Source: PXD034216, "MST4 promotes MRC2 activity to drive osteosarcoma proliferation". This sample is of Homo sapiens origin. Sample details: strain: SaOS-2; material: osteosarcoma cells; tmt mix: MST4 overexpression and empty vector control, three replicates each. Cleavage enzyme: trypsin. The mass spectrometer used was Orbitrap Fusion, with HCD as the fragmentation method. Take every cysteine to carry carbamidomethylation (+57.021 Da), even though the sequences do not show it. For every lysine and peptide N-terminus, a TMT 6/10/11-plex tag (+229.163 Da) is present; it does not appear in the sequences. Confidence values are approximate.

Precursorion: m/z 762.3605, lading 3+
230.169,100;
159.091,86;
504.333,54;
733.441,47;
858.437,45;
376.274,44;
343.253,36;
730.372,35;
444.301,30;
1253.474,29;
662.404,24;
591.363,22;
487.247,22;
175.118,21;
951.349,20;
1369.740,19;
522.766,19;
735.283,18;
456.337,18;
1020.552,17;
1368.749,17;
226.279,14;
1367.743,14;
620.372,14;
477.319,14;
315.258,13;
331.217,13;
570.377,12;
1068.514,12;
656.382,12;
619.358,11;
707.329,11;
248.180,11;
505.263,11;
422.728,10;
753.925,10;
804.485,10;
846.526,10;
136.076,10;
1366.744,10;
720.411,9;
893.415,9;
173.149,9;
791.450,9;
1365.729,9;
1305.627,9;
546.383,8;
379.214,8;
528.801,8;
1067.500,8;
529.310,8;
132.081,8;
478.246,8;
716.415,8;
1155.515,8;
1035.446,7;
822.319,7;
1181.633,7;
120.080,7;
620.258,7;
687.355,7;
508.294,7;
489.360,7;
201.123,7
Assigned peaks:
- 376.274: y1 +K
- 477.319: y2 +T
- 591.363: y3 +N
- 662.404: y4 +A
- 733.441: y5 +A
- 846.526: y6 +I
- 620.258: b3 +CDD
- 735.283: b4 +D
- 822.319: b5 +S
- 951.349: b6 +E
- 1253.474: b9 +TSN
- 716.415: y5-NH3
- 508.294: y7-NH3 2+
- 159.091: immonium W
- 230.169: intact tag
Peptide: CDDDSETSNWIAANTK (0.99)
PTMs: only the fixed ones; Elemental formula: C89[13C]8H151N23[15N]2O36S; Theoretical neutral mass: 2284.0683 Da; Precursor mass error: -3.8 ppm; Backbone bonds with an ion: 11 of 15; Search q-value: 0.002; From protein: E3 ubiquitin-protein ligase ARIH1 (ARIH1, Q9Y4X5); Residues: 327-342